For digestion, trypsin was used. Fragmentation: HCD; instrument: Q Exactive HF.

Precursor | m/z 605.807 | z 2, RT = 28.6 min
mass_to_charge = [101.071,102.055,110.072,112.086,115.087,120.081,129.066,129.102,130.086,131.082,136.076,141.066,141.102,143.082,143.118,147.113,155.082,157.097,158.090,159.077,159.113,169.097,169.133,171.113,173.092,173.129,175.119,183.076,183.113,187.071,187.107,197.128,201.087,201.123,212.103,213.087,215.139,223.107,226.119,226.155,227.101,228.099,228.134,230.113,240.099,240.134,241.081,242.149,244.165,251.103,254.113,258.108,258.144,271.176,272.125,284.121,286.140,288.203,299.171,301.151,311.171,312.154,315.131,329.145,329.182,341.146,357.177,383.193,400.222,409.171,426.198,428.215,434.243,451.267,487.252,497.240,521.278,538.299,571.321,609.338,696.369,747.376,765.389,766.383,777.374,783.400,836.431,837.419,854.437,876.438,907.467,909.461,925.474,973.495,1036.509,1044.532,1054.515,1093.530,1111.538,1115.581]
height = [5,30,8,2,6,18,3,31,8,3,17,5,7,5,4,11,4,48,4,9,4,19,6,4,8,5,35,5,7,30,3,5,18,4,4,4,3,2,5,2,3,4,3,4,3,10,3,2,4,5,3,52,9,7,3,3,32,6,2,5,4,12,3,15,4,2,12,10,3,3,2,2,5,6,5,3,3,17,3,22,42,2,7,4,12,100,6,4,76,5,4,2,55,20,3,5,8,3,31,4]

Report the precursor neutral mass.
Computed: 1209.599 Da. Method: (m/z − 1.00728) × 2.

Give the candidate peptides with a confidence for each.
VGEAASSASYLR [confident, 99%]

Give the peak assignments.
- 175.119: y1+
- 288.203: y2+
- 451.267: y3+
- 538.299: y4+
- 609.338: y5+
- 696.369: y6+
- 783.400: y7+
- 854.437: y8+
- 925.474: y9+
- 1054.515: y10+
- 1111.538: y11+
- 157.097: b2+
- 286.140: b3+
- 357.177: b4+
- 428.215: b5+
- 158.090: y1-NH3+
- 271.176: y2-NH3+
- 434.243: y3-NH3+
- 765.389: y7-H2O+
- 836.431: y8-H2O+
- 907.467: y9-H2O+
- 1093.530: y11-H2O+
- 497.240: b6-H2O+
- 129.102: a2+
- 258.144: a3+
- 329.182: a4+
- 400.222: a5+
- 115.087: int AA-CO
- 131.082: int AS-CO
- 141.066: int AS-H2O
- 143.082: int AA
- 159.077: int AS
- 173.092: int EA-CO
- 183.076: int EA-H2O
- 187.071: int GE
- 201.087: int EA
- 212.103: int AAS-H2O
- 223.107: int SY-CO
- 230.113: int AAS
- 240.099: int GEA-H2O
- 251.103: int SY
- 254.113: int EAA-H2O
- 258.108: int GEA
- 272.125: int EAA
- 329.145: int GEAA
- 409.171: int SASY
- 102.055: immonium E
- 112.086: immonium R-NH3
- 136.076: immonium Y

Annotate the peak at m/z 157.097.
m/z 157.097 is assigned as b2+, that is, the first 2 residues (VG), charge 1+.

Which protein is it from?
GM14617p (Mccc1, Q9V9T5), residues 76 to 87.